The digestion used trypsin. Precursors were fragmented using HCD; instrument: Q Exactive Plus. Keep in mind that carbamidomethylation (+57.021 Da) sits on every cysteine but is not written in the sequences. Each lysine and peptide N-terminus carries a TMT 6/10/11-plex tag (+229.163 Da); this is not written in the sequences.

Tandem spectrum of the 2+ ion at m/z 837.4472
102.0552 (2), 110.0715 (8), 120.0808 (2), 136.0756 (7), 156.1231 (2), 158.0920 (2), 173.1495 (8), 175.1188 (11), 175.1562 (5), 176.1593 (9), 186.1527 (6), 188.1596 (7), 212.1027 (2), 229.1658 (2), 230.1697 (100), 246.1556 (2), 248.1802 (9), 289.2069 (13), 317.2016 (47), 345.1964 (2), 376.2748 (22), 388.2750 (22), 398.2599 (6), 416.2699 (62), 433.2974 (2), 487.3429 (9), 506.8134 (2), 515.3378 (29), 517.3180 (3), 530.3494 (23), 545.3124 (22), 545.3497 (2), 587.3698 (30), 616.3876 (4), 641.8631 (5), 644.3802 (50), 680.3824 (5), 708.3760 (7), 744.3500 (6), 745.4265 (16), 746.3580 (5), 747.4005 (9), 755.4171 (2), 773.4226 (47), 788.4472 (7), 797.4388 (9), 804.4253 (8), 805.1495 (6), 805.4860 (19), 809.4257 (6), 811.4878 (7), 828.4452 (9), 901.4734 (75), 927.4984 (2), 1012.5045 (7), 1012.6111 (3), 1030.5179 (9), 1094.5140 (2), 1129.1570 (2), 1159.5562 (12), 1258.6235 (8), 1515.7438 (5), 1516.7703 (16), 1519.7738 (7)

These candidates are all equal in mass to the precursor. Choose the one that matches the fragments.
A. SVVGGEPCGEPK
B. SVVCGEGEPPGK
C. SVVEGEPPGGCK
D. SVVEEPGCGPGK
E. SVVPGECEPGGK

SVVEEPGCGPGK, candidate D. Match counts for b and y ions: 6 for A, 8 for B, 10 for C, 16 for D and 8 for E.

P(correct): 0.99
Peaks accounted for:
y1 376.2748
y2 433.2974
y3 530.3494
y4 587.3698
y5 747.4005
y6 804.4253
y7 901.4734
y8 1030.5179
y9 1159.5562
y10 1258.6235
b1 317.2016
b2 416.2699
b3 515.3378
b4 644.3802
b5 773.4226
b7 927.4984
y8-H2O 1012.5045
b2-H2O 398.2599
b5-H2O 755.4171
a1 289.2069
a2 388.2750
a3 487.3429
a4 616.3876
a5 745.4265
p-H2O²⁺ 828.4452
internal GPG 212.1027
E immonium 102.0552
intact tag 230.1697